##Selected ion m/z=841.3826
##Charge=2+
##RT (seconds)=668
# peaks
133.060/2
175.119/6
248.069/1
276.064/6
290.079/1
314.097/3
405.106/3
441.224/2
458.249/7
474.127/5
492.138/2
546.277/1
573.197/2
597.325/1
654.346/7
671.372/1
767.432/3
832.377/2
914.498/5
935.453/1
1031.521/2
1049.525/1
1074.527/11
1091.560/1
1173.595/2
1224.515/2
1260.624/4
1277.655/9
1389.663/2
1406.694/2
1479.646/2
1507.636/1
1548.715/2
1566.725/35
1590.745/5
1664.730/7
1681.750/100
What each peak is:
175.119,y1
458.249,y3
671.372,y5
1091.560,y8
546.277,y8 2+
1277.655,y10
1406.694,y11
1566.725,y12
276.064,b2
405.106,b3
492.138,b4
1224.515,b10
1507.636,b12
441.224,y3-NH3
597.325,y4-NH3
654.346,y5-NH3
767.432,y6-NH3
914.498,y7-NH3
1074.527,y8-NH3
1173.595,y9-NH3
1260.624,y10-NH3
1389.663,y11-NH3
1548.715,y12-H2O
474.127,b4-H2O
573.197,b5-H2O
248.069,a2
1479.646,a12
832.377,p-H2O 2+
1681.750,p
290.079,internal C(cam)E
Proposed peptide: DC(cam)ESVC(cam)FIGRPWR
Chance of being right: 99%
Monoisotopic mass: 1680.7501 Da
Cleavages seen: 8 of 12
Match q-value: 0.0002

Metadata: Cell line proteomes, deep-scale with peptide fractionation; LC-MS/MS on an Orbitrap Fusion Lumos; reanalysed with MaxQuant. Protease for the digest: trypsin. The peptides were measured on Orbitrap Fusion Lumos.